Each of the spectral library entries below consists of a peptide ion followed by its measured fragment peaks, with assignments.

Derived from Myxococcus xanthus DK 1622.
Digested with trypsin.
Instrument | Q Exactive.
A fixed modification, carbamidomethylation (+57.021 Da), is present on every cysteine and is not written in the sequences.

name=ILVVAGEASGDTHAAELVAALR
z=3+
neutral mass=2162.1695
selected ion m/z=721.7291
M/Z       abundance ion
=============================
157.134   7
164.118   9
171.149   10        int VV-28
171.848   6
173.128   8
175.119   30        y1
186.089   6
199.145   8         int VV
199.180   63        a2
209.139   46
213.160   7         int LV
227.103   7
227.175   100       b2
228.134   9         int VAG
237.135   37
242.150   9         int VAA
282.169   31
284.186   64
299.170   7
300.180   7
326.243   32        b3
332.208   22
383.268   6
388.722   10
430.274   12        y4
445.263   7
561.337   21
570.816   43
576.323   7         y11^2
606.335   12
698.396   12
705.404   7
705.871   9         y14^2
741.389   20        y15^2
771.466   8         y7
776.435   32
806.402   7
834.421   54        y17^2
842.501   34        y8
861.451   11
869.942   45        y18^2
870.438   53        y18^2+i
889.518   9
913.543   22        y9
919.472   36        y19^2
969.003   9         y20^2
976.483   27
1050.603  21        y10
1075.548  12
1140.594  23
1141.613  10
1146.592  27
1160.575  8
1274.648  12
//
Chance of being right: 99%

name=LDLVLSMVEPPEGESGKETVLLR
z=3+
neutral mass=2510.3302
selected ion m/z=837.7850
M/Z       abundance ion
=============================
173.129   2
175.119   6         y1
185.165   6         int LV-28
199.108   2
201.124   6         a2
203.121   2         int MV-28
212.103   3
213.160   7         int LV
219.080   5         int SM
229.118   18        b2
230.127   2
231.114   5         int MV
243.134   2
248.140   4
263.140   2
277.085   2
301.114   3
314.154   3
314.209   3         a3
318.148   5         int SMV
328.188   11        int DLV
342.203   27        b3
348.122   3
359.172   2
390.189   3
395.267   3
411.225   2
413.277   6         a4
419.159   2
429.180   3
431.232   2         int VLSM
441.218   2
441.272   11        b4
447.191   2         int SMVE
448.239   2
510.293   3
513.279   2
542.258   3
551.257   4
554.352   2         b5
563.261   4
569.338   2
594.835   2         y11^2
601.404   2         y5
641.334   2
645.261   5
659.346   2         y12^2
662.291   8
664.347   3
707.882   10        y13^2
713.392   2
726.404   2
730.440   2         y6
733.369   3
741.323   3
747.403   2         y14-18^2
747.900   2         y14-17^2
756.407   100       y14^2
761.385   2
765.354   3
779.368   9
811.923   14        y15-18^2
820.396   6
820.928   5         y15^2
821.426   5         y15^2+i
826.448   3
850.439   2
857.443   2
861.425   2
870.461   3         y16^2
878.436   15
891.469   3         b17^2
892.461   2
899.984   3
902.471   3
915.562   2         y8
935.980   2         y17^2
936.489   3         y17^2+i
940.513   2
949.438   2
955.500   2
964.513   3
973.522   2
979.502   7         y18^2
980.486   3
991.516   5
1002.601  3         y9
1036.048  6         y19^2
1050.494  2
1056.444  2
1086.563  4
1105.549  2
1120.569  3
1188.652  4         y11
1222.537  3
1233.634  2
1317.708  2         y12
1414.753  9         y13
1511.811  18        y14
1640.838  4         y15
//
Chance of being right: 99%

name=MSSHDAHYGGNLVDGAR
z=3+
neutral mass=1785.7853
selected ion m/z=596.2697
M/Z       abundance ion
=============================
129.066   5         int GA
129.102   48
130.086   15
136.076   69        imm Y
143.082   5
146.064   14
147.113   23
157.133   6
158.092   6         y1-17
175.119   36        y1
180.102   8
185.129   4
185.164   6
189.087   5
191.084   26        a2
197.104   4         int SH-28
200.140   7
201.086   5
209.103   6         int AH
216.098   18
218.150   5
219.080   14        b2
225.099   24        int SH
227.489   7
234.145   8
240.099   4
246.157   4         y2
253.093   9         int HD
270.149   4
288.099   5         b3-18
288.202   7
303.178   100       y3
324.131   7         int HDA
340.126   4         int SHD
345.225   9
369.651   31
383.651   14        b7^2
400.230   4
401.178   5         y4-17
418.203   42        y4
427.156   7         int SSHD
479.263   5
498.200   6
504.767   6
505.261   7
517.276   43        y5
520.220   5
522.203   6         b10^2
558.197   7         b5
564.317   14
579.225   16        b11^2
579.796   5         y11^2
620.319   5
629.233   14        b6
630.359   16        y6
635.257   5
636.267   8
664.339   7
738.303   6         a7
741.334   5         y14^2
744.402   6         y7
758.552   5
766.296   21        b7
784.858   6         y15^2
801.419   20        y8
828.379   5         y16^2
858.442   62        y9
891.466   7
930.461   7
975.497   6
976.482   6
1021.507  33        y10
//
Chance of being right: 99%

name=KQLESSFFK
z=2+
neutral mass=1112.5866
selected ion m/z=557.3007
M/Z       abundance ion
=============================
84.045    17        imm E-18
84.076    4
84.081    97        imm K-17
86.097    100       imm L/I
87.056    6
101.072   22        imm Q
101.108   9         a1
102.056   12        imm E
104.053   8
110.072   25
112.087   4
115.087   3
120.081   61        imm F
127.087   7
129.066   4
129.102   94        y1-18
130.087   20        y1-17
136.076   15
141.066   3
141.102   3
143.118   4
147.113   38        y1
155.082   10
157.097   3
157.134   14
159.077   7
159.113   9
169.097   7
169.133   3
171.149   10
173.128   8
175.119   30
183.077   3
185.092   4
185.128   8
185.165   8
187.071   9
187.108   8
187.144   8
189.087   3
197.129   7
199.181   13
200.104   3
201.123   7
203.120   3
205.097   3
212.103   4
213.087   10
213.159   2
214.155   3
215.103   11
215.137   5
218.150   3
222.124   4
227.175   6
239.150   7         b2-18
240.096   2
240.134   14        b2-17
249.123   3
257.160   8         b2
258.109   2
260.197   13
286.140   11
294.181   13        y2
303.176   3
313.186   3
371.231   3
384.188   3
389.240   3
401.214   2
428.243   4
486.229   10
488.307   4
528.283   3         y4
529.267   2
547.777   3
548.797   11
570.370   7
572.282   5
572.376   4
600.315   3
601.311   7
609.297   3
615.314   7         y5
617.291   7
658.414   7
687.383   3
707.802   3
708.363   2
713.390   9
714.407   14
744.355   8         y6
758.418   3
827.481   2
855.469   2
857.437   21        y7
886.397   3
915.495   7
968.475   10        y8-17
985.499   8         y8
//
Chance of being right: 99%

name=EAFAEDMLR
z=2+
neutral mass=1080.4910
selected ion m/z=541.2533
M/Z       abundance ion
=============================
83.061    1
84.045    10        imm E-18
84.081    12
86.097    95        imm L/I
87.056    5
101.071   4
102.055   15        a1
105.066   2
110.072   33
115.087   1
120.081   100       imm F
127.087   1
129.066   1
129.102   11
130.086   10
136.076   18
143.118   2
147.113   10
155.081   14
155.118   9
156.076   2
157.133   2
158.092   3         y1-17
169.061   1
171.113   1
173.092   19        a2
175.119   16        y1
177.102   2
183.076   10        b2-18
183.112   2
185.128   4
185.165   2
186.087   3
187.144   2
191.118   12        int AF-28
197.129   1
201.087   18        b2
201.124   1
205.097   4
209.104   2
213.123   2
213.159   1
215.138   3
216.098   2
219.113   8         int AF
243.133   3
257.139   2
260.197   2
267.109   2
268.165   3
271.177   3         y2-17
279.145   1
285.134   3
287.135   2
288.203   4         y2
297.119   2
302.151   5
310.132   1
312.177   1
316.113   2         int AED
317.219   1
330.145   10        b3-18
335.147   2
345.652   3
348.152   2         b3
349.702   2
356.172   2
372.167   1
376.172   2
401.180   1         b4-18
402.207   1
404.167   4
414.271   17
419.243   12        y3
464.262   4
486.208   1
491.199   2
534.271   16        y4
543.330   1
561.340   5
577.346   3
601.247   1
619.257   3
621.271   1
645.299   3         y5-18
663.313   22        y5
690.295   7
692.373   5
698.404   3
716.338   1         y6-18
734.350   27        y6
736.345   1
769.435   3
803.381   3
869.518   1
877.449   2
881.418   11        y7
932.406   2
934.471   5
952.451   1         y8
//
Chance of being right: 99%